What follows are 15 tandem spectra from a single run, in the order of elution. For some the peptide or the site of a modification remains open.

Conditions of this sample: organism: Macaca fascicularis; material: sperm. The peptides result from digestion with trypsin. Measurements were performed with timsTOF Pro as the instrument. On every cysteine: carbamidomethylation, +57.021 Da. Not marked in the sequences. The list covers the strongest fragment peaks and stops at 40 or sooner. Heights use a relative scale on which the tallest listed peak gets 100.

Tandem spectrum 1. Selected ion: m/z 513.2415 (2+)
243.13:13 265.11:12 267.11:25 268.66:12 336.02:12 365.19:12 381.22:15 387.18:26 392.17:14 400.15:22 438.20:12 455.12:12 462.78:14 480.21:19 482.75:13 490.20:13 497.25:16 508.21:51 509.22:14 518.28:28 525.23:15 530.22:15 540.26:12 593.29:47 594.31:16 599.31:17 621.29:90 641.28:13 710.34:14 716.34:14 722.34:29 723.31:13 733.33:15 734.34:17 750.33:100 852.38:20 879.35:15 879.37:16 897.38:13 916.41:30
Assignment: HTAS(-h2o)EIEEK (30%); alternatively HT(-h2o)ASEIEEK (30%); alternatively HTASE(-h2o)IEEK (25%)
These differ only in where the modification sits.
Explained peaks for the leading candidate:
| m/z | ion |
|---|---|
| 518.28 | y4 |
| 716.34 | y6 |
| 508.21 | b5 |
| 621.29 | b6 |
| 750.33 | b7 |
| 879.37 | b8 |
| 387.18 | y3-H2O |
| 490.20 | b5-H2O |
| 480.21 | a5 |
| 593.29 | a6 |
| 722.34 | a7 |

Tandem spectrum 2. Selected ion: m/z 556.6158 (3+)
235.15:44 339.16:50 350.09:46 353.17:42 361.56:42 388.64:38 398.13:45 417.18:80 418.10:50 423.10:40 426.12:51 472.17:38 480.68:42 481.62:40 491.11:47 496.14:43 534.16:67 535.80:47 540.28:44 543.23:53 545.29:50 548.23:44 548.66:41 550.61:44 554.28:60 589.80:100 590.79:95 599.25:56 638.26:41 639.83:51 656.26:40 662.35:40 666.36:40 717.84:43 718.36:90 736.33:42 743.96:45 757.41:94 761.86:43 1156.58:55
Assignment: no confident match

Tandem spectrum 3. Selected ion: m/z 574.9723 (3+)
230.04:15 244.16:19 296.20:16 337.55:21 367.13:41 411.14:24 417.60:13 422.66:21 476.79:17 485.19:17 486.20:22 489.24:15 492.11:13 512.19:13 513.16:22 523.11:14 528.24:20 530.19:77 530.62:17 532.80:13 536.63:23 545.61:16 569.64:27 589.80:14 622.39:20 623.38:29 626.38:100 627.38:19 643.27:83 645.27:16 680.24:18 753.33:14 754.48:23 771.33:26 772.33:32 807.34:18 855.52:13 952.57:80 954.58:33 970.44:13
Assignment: N(deam)HNYLQPTKPVVSPK (55%); alternatively NHN(deam)YLQPTKPVVSPK (40%)
These differ only in where the modification sits.
Explained peaks for the leading candidate:
| m/z | ion |
|---|---|
| 244.16 | y2 |
| 626.38 | y6 |
| 754.48 | y7 |
| 855.52 | y8 |
| 952.57 | y9 |
| 476.79 | y9²⁺ |
| 536.63 | y14³⁺ |
| 367.13 | b3 |
| 530.19 | b4 |
| 643.27 | b5 |
| 771.33 | b6 |
| 512.19 | b4-H2O |
| 513.16 | b4-NH3 |
| 753.33 | b6-H2O |
| 296.20 | int(PVV) |
| 622.39 | int(PTKPVV) |

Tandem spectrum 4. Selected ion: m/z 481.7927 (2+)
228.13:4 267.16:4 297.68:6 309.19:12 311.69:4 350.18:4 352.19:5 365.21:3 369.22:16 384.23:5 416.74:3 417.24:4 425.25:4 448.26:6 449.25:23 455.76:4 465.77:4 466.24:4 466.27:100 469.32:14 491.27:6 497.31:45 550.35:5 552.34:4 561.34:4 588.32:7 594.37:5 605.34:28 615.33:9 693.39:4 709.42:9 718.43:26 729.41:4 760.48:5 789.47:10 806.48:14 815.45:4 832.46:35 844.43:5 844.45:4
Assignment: LNIRPPPR (65%)
Explained peaks:
| m/z | ion |
|---|---|
| 369.22 | y3 |
| 466.27 | y4 |
| 311.69 | y5²⁺ |
| 425.25 | y7²⁺ |
| 497.31 | b4 |
| 594.37 | b5 |
| 297.68 | b5²⁺ |
| 352.19 | y3-NH3 |
| 448.26 | y4-H2O |
| 449.25 | y4-NH3 |
| 605.34 | y5-NH3 |
| 718.43 | y6-NH3 |
| 832.46 | y7-NH3 |
| 416.74 | y7-NH3²⁺ |
| 469.32 | a4 |
| 384.23 | int(NIR) |

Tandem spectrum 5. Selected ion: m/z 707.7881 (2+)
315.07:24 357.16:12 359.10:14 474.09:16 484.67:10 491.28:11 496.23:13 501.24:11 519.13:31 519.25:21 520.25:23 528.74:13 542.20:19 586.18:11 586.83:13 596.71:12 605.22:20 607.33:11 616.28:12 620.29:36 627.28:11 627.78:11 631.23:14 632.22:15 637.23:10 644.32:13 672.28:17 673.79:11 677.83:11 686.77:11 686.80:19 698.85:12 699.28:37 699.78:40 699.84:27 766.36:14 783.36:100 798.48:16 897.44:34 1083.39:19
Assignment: CN(-nh3)TCIYTEGWK (60%)
Explained peaks:
| m/z | ion |
|---|---|
| 519.25 | y4 |
| 620.29 | y5 |
| 783.36 | y6 |
| 528.74 | y8²⁺ |
| 627.78 | y10²⁺ |
| 359.10 | b3 |
| 519.13 | b4 |
| 632.22 | b5 |
| 501.24 | y4-H2O |
| 699.28 | parent-NH3²⁺ |
| 699.78 | parent-NH3²⁺ M+1 |

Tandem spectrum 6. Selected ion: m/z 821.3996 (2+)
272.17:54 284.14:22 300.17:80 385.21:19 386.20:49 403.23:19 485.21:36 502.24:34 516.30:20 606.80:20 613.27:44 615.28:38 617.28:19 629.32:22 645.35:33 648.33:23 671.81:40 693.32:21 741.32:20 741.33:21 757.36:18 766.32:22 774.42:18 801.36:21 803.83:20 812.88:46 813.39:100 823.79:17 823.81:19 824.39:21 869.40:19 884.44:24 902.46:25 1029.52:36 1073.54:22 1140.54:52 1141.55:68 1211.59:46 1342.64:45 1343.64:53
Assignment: WLMAQ(-nh3)QQQELQQK (70%)
Explained peaks:
| m/z | ion |
|---|---|
| 403.23 | y3 |
| 516.30 | y4 |
| 645.35 | y5 |
| 1029.52 | y8 |
| 1140.54 | y9 |
| 1211.59 | y10 |
| 1342.64 | y11 |
| 671.81 | y11²⁺ |
| 300.17 | b2 |
| 502.24 | b4 |
| 613.27 | b5 |
| 741.33 | b6 |
| 869.40 | b7 |
| 385.21 | y3-H2O |
| 386.20 | y3-NH3 |
| 884.44 | y7-NH3 |
| 272.17 | a2 |
| 812.88 | parent-NH3²⁺ |
| 1141.55 | y9 M+1 |
| 1343.64 | y11 M+1 |

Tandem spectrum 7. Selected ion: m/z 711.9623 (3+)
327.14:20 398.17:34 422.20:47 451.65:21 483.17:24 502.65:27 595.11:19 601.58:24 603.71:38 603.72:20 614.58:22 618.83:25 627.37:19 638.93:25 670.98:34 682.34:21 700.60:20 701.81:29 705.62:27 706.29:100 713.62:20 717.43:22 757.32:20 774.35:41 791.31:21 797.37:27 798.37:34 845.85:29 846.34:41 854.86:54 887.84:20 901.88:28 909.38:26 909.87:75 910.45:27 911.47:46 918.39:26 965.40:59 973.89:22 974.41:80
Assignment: no peptide assigned

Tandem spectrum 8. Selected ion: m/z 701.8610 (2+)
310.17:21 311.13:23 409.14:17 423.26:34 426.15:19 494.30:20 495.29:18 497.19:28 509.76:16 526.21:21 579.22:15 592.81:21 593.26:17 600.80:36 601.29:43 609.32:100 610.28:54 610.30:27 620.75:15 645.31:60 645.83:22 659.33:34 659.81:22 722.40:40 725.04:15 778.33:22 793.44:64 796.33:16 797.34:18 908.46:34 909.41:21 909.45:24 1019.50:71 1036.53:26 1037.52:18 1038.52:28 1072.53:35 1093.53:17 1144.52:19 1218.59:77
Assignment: LAQ(-nh3)AQDALDALYK (55%); alternatively LAQAQ(-nh3)DALDALYK (15%)
These differ only in where the modification sits.
Explained peaks for the leading candidate:
| m/z | ion |
|---|---|
| 310.17 | y2 |
| 423.26 | y3 |
| 494.30 | y4 |
| 609.32 | y5 |
| 722.40 | y6 |
| 793.44 | y7 |
| 908.46 | y8 |
| 1036.53 | y9 |
| 1218.59 | y11 |
| 645.31 | y12²⁺ |
| 610.28 | b6 |
| 909.41 | b9 |
| 1093.53 | b11 |
| 1019.50 | y9-NH3 |
| 509.76 | y9-H2O²⁺ |
| 600.80 | y11-H2O²⁺ |
| 601.29 | y11-NH3²⁺ |
| 593.26 | b6-NH3 |

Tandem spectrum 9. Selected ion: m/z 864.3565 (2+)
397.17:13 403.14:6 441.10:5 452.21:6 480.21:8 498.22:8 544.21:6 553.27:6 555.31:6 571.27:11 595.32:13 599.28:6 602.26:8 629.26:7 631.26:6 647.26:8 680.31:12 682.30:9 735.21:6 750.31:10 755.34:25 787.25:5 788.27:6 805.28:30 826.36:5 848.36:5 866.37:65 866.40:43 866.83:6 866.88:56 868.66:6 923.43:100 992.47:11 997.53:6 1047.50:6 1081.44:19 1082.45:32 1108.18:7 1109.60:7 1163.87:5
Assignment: TEN(-nh3)GLM(ox)CPACTATFR (35%)
Explained peaks:
| m/z | ion |
|---|---|
| 595.32 | y5 |
| 755.34 | y6 |
| 923.43 | y8 |
| 498.22 | b5 |
| 805.28 | b7 |
| 480.21 | b5-H2O |
| 787.25 | b7-H2O |
| 397.17 | int(EN(-nh3)GL) |

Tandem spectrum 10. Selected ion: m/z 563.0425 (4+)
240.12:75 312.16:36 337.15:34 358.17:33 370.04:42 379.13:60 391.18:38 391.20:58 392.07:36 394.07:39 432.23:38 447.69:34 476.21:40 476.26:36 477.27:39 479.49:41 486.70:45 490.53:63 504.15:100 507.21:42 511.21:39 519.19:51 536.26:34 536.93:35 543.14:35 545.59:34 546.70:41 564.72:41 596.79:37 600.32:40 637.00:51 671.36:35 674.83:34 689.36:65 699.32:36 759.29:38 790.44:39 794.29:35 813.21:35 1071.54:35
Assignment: not identified

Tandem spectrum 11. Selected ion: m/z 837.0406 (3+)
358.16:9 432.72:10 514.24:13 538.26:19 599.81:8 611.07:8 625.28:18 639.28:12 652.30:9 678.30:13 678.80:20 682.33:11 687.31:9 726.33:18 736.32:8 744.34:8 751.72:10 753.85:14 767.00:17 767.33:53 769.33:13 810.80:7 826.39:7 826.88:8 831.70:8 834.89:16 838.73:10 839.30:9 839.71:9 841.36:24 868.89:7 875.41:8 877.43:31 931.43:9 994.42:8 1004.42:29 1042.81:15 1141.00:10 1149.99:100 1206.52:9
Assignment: PLPSQFGHYFETTYDTSYNNK (90%)
Explained peaks:
| m/z | ion |
|---|---|
| 538.26 | y4 |
| 625.28 | y5 |
| 726.33 | y6 |
| 841.36 | y7 |
| 1004.42 | y8 |
| 1206.52 | y10 |
| 1149.99 | y19²⁺ |
| 432.72 | b8²⁺ |
| 514.24 | b9²⁺ |
| 652.30 | b11²⁺ |
| 834.89 | b14²⁺ |
| 358.16 | y3-NH3 |
| 1141.00 | y19-H2O²⁺ |
| 744.34 | b13-H2O²⁺ |

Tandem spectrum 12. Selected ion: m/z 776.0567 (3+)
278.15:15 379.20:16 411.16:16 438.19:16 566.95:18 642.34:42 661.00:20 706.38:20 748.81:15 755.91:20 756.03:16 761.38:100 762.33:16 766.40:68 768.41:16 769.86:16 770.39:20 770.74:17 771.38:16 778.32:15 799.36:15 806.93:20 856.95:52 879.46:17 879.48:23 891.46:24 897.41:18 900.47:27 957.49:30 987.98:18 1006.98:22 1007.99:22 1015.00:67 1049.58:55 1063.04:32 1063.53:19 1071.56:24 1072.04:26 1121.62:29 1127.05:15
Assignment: TT(-h2o)LDNSTTVQYAGLLHHLTMK (45%); alternatively T(-h2o)TLDNSTTVQYAGLLHHLTMK (45%)
These differ only in where the modification sits.
Explained peaks for the leading candidate:
| m/z | ion |
|---|---|
| 278.15 | y2 |
| 379.20 | y3 |
| 766.40 | y6 |
| 879.48 | y7 |
| 1049.58 | y9 |
| 642.34 | y11²⁺ |
| 706.38 | y12²⁺ |
| 755.91 | y13²⁺ |
| 856.95 | y15²⁺ |
| 900.47 | y16²⁺ |
| 957.49 | y17²⁺ |
| 1015.00 | y18²⁺ |
| 1071.56 | y19²⁺ |
| 891.46 | y16-H2O²⁺ |
| 1063.04 | y19-NH3²⁺ |
| 897.41 | b9-H2O |
| 770.39 | parent-NH3³⁺ |

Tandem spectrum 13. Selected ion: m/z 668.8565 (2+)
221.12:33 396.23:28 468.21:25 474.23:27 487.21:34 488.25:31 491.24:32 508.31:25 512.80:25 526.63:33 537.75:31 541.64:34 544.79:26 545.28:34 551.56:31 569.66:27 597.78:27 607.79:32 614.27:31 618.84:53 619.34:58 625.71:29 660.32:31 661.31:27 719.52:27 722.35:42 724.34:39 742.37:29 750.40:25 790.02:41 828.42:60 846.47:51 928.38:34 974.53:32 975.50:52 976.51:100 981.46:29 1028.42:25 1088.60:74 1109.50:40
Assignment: TFIEINQ(-nh3)IFTK (40%); alternatively TFIEIN(-nh3)QIFTK (30%)
These differ only in where the modification sits.
Explained peaks for the leading candidate:
| m/z | ion |
|---|---|
| 508.31 | y4 |
| 619.34 | y5 |
| 846.47 | y7 |
| 975.50 | y8 |
| 488.25 | y8²⁺ |
| 1088.60 | y9 |
| 544.79 | y9²⁺ |
| 491.24 | b4 |

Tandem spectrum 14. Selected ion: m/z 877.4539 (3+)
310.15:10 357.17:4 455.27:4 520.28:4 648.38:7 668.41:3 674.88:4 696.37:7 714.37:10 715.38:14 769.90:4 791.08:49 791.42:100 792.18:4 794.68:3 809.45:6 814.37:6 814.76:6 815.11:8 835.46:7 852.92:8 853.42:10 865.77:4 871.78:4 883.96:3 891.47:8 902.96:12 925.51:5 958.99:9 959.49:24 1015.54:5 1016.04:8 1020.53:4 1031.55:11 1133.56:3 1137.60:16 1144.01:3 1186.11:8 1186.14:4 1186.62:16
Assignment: TSAPPFILVGSNVQEAQGWKPLPGH (90%)
Explained peaks:
| m/z | ion |
|---|---|
| 310.15 | y3 |
| 520.28 | y5 |
| 648.38 | y6 |
| 891.47 | y8 |
| 852.92 | y16²⁺ |
| 958.99 | y18²⁺ |
| 1015.54 | y19²⁺ |
| 1137.60 | y21²⁺ |
| 1186.14 | y22²⁺ |
| 791.08 | y22³⁺ |
| 814.76 | y23³⁺ |
| 357.17 | b4 |
| 714.37 | b7 |
| 696.37 | b7-H2O |
| 809.45 | b8-H2O |
| 871.78 | parent-NH3³⁺ |
| 791.42 | y22³⁺ M+1 |
| 853.42 | y16²⁺ M+1 |
| 1016.04 | y19²⁺ M+1 |

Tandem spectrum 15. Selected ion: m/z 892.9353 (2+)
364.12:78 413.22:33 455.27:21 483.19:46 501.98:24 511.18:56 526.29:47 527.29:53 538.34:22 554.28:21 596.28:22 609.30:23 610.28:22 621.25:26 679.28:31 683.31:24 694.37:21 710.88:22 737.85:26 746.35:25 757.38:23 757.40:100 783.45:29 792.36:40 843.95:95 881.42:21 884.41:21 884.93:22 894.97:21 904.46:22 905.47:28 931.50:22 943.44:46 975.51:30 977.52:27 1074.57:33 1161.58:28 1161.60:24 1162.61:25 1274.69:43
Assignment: S(ph)PVFLSVAFPVEDVAK (85%)
Explained peaks:
| m/z | ion |
|---|---|
| 757.40 | y7 |
| 975.51 | y9 |
| 1074.57 | y10 |
| 1161.60 | y11 |
| 1274.69 | y12 |
| 364.12 | b3 |
| 881.42 | b8 |
| 792.36 | b7-H2O |
| 843.95 | parent-H3PO4²⁺ |
| 1162.61 | y11 M+1 |